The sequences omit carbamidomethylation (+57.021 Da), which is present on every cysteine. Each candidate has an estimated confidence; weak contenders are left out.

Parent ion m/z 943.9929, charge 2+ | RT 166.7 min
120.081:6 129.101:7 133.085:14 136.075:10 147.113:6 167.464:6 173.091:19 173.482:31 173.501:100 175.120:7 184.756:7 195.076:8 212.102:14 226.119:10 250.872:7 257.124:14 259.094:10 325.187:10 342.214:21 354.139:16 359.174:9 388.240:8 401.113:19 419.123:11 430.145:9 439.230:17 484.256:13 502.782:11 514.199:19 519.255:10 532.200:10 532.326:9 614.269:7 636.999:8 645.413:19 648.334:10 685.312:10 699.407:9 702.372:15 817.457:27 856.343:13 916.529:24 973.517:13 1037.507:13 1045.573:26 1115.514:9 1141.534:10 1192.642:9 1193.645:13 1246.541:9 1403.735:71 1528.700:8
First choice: AAGGLNPNFEVGDIMLIR
Confidence: very strong
Modified residues: none
Chemical formula: C83H135N23O25S
Share of listed intensity explained: 37%
Cleavages seen: 9 of 17
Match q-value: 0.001
Measured neutral mass: 1885.971 Da
Cleavage: one end was not made by the enzyme
Order not fixed by the main ion series: A1-G4, L5-N6, P7-N8, G12-D13, M15-I17
Matched peaks:
y1	175.12
y4	532.33
y5	645.41
y7	817.46
y8	916.53
y9	1045.57
y10	1192.64
y12	1403.74
y12(2+)	702.37
b4	257.12
b6	484.26
LNP internal	325.19
PNF internal	359.17
LNPN internal	439.23
Imm-F	120.08
y10 M+1	1193.65

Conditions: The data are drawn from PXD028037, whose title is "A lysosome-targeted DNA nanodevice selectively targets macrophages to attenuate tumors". The material is from Mus musculus. Proteins were digested with trypsin. The mass spectrometer used was Orbitrap Fusion Lumos, with HCD as the fragmentation method.